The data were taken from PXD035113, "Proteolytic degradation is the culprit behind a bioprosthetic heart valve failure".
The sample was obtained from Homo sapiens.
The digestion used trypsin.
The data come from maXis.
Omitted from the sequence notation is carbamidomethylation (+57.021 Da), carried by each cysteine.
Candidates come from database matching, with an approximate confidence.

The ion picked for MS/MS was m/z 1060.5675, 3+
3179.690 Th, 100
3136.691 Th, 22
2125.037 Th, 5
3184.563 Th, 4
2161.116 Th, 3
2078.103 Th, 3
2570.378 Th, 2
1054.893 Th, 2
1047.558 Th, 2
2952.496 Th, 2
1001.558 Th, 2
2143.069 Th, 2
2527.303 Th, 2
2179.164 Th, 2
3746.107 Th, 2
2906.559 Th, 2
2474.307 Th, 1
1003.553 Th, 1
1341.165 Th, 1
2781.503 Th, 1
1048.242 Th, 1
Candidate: no reliable match